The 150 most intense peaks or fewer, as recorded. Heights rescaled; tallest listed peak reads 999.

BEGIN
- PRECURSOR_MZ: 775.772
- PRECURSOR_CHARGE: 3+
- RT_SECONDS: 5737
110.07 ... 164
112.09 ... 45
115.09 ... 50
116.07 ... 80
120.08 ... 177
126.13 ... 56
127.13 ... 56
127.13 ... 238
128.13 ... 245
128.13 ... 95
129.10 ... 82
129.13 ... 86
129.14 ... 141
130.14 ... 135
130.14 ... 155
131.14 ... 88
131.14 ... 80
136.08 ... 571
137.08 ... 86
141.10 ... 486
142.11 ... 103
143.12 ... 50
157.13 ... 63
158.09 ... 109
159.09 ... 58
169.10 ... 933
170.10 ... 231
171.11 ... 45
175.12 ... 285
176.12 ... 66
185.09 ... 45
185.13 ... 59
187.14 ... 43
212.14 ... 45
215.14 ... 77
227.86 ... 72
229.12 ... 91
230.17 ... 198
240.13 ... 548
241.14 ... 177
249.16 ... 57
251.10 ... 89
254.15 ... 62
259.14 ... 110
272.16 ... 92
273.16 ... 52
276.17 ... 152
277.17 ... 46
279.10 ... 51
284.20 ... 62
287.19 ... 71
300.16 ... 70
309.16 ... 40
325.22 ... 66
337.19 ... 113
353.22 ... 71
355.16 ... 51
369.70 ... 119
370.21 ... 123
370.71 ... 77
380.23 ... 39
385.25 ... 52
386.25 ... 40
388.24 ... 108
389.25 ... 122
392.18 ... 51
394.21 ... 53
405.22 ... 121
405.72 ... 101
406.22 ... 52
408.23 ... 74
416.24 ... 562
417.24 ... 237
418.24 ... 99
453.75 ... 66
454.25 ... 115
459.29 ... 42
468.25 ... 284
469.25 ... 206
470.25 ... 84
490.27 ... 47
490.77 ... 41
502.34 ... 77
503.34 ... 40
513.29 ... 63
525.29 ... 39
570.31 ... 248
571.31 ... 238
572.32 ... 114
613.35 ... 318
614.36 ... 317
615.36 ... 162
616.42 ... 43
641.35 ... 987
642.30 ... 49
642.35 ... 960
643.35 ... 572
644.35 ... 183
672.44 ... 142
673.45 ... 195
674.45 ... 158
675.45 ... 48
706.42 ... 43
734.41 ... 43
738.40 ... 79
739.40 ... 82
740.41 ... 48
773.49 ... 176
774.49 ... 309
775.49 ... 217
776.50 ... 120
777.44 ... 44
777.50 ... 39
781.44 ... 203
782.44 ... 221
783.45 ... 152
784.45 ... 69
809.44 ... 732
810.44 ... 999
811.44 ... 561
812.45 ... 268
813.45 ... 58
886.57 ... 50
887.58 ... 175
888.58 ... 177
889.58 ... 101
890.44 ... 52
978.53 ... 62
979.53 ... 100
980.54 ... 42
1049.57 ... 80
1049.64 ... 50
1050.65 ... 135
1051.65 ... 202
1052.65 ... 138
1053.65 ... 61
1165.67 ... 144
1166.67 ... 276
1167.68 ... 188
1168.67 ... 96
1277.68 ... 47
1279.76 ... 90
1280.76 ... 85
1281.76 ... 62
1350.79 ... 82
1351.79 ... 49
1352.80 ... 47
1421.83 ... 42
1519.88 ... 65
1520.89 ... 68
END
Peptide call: (+229.16)-GEPGAPAPAALDYLTGILITR
Estimated probability: 99%
Modified residues: a TMT 6/10/11-plex tag on the N-terminus
Formula: C103[13C]4H174N25[15N]O31
Monoisotopic mass: 2324.2943 Da
Intensity explained: 40%
Bond coverage: 15 of 20
Precursor neutral mass: 2324.294 Da
Peaks accounted for:
175.12	y1
276.17	y2
389.25	y3
502.34	y4
672.44	y6
773.49	y7
886.57	y8
1049.64	y9
287.19	b1
416.24	b2
513.29	b3
570.31	b4
641.35	b5
738.40	b6
809.44	b7
158.09	y1-NH3
259.14	y2-NH3
388.24	a2
613.35	a5
781.44	a7
240.13	internal APA
254.15	internal LTG-H2O
272.16	internal LTG
284.20	internal GIL
300.16	internal ALD
337.19	internal APAP
353.22	internal PAAL
355.16	internal EPGA
385.25	internal LTGI
392.18	internal LDY
394.21	internal PGAPA
408.23	internal PAPAA
468.25	internal PAALD
112.09	imm(R-NH3)
136.08	imm(Y)
230.17	tag ion
126.13	reporter ion
127.13	reporter ion
127.13	reporter ion
128.13	reporter ion
128.13	reporter ion
129.13	reporter ion
129.14	reporter ion
130.14	reporter ion
130.14	reporter ion
131.14	reporter ion
131.14	reporter ion
137.08	imm(Y) isotope
176.12	y1 isotope
241.14	internal APA isotope
277.17	y2 isotope
417.24	b2 isotope
418.24	b2 2nd isotope
503.34	y4 isotope

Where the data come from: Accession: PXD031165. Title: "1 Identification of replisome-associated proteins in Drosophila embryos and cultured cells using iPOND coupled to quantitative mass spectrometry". Species: Drosophila melanogaster. Recorded for this sample: extract: iPOND streptavidin pull-down of EdU-labelled nascent chromatin; multiplexed conditions: EdU pulse and thymidine chase replicates. The sample was digested using trypsin. Ion dissociation was performed by HCD.